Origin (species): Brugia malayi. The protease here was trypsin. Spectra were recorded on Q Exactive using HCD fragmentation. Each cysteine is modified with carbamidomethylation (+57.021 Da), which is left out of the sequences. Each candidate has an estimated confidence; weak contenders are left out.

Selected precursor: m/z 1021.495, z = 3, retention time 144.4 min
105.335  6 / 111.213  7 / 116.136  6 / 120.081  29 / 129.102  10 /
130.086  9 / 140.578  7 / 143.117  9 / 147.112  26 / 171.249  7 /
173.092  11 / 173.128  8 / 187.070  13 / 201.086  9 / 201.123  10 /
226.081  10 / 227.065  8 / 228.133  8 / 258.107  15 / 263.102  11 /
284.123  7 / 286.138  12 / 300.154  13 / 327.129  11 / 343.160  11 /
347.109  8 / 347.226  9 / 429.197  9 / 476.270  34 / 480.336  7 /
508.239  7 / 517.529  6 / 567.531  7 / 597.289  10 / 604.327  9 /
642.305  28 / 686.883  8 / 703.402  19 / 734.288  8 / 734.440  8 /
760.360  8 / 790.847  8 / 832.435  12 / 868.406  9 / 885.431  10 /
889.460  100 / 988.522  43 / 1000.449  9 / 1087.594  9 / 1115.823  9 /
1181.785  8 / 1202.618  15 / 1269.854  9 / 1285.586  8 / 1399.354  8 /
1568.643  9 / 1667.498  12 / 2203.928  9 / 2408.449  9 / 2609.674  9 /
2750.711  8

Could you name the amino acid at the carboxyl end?
That is lysine (K).

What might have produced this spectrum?
EAVENVTAADIDGIEDAFDVVGEVQESIK [high]

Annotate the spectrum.
120.081 = imm F; 129.102 = y1-H2O; 130.086 = y1-NH3; 147.112 = y1; 173.092 = a2; 173.128 = internal-VT-CO; 187.070 = internal-AD; 201.086 = b2; 201.123 = internal-VT; 228.133 = internal-VQ; 258.107 = internal-QE; 263.102 = internal-FD; 286.138 = internal-IDG; 300.154 = b3; 343.160 = internal-VEN; 347.226 = y3; 429.197 = b4; 476.270 = y4; 604.327 = y5; 642.305 = b6; 703.402 = y6; 832.435 = y7; 868.406 = b9-NH3; 885.431 = b9; 889.460 = y8; 988.522 = y9; 1000.449 = b10; 1087.594 = y10; 1202.618 = y11; 1285.586 = b13